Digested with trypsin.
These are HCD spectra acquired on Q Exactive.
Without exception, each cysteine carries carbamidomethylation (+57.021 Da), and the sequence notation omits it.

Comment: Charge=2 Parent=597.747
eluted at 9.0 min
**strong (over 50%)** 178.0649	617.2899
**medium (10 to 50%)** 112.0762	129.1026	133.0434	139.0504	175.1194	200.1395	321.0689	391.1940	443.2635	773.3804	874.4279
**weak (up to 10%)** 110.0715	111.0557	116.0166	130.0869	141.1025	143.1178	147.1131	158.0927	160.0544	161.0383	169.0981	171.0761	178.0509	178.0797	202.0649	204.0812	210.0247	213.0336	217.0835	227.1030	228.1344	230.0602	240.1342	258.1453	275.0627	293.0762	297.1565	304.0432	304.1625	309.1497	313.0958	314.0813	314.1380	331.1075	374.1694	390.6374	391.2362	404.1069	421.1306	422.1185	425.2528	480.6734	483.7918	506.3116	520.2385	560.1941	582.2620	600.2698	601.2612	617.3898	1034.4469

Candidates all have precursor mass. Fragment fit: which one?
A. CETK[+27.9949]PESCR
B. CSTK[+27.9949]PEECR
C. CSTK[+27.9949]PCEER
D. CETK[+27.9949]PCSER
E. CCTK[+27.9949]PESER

Final answer: E, CCTK[+27.9949]PESER.

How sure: strong
Annotation: y1+ (175.12); y2+ (304.16); y3+ (391.19); y4+ (520.24); y5+ (617.29); y5++ (309.15); y6+ (773.38); y7+ (874.43); b2+ (321.07); b3+ (422.12); y1-NH3+ (158.09); y3-NH3+ (374.17); y5-NH3+ (600.27); b3-H2O+ (404.11); b4-H2O+ (560.19); a1+ (133.04); a2+ (293.08); internal ES (217.08); internal PE (227.10); internal TK[+27.9949]-H2O (240.13); internal TK[+27.9949] (258.15); internal PES (314.14)